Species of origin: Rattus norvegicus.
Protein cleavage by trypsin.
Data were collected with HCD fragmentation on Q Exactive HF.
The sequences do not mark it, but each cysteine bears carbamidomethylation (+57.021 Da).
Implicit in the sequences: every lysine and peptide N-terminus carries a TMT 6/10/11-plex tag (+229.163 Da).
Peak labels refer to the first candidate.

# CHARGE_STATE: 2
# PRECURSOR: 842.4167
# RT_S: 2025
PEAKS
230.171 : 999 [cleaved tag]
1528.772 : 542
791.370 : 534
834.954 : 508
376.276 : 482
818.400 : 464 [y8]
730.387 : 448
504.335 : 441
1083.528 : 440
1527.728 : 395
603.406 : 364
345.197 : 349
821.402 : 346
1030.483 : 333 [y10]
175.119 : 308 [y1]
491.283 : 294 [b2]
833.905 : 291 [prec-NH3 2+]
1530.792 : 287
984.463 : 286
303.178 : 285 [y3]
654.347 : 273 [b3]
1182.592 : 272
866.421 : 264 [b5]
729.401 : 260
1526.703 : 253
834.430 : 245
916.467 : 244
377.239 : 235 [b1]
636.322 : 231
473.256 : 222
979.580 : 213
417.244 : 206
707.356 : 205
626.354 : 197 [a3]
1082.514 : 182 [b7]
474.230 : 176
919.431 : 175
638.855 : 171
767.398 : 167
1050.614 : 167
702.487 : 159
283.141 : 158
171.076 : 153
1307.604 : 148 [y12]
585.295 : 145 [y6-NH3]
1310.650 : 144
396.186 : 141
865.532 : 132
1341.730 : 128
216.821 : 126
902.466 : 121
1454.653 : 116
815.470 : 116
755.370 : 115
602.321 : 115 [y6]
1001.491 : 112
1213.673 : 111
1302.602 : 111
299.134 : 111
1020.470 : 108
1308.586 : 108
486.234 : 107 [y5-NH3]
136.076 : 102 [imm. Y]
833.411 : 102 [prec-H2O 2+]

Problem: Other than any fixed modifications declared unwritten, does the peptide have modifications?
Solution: Modifications to report: none.

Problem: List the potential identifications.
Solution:
  FNYPDSEVAEAGR	very strong

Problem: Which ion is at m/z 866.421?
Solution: m/z 866.421 is due to b5, that is, the first 5 residues (FNYPD), charge 1+.

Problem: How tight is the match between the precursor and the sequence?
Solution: Theoretical m/z 842.4124; mass error +5.1 ppm.

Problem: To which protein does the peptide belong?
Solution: Tripartite motif-containing 66 (Trim66, F1M6Z0), residues 1254 to 1266 (not unique: other genes encoding it, 1).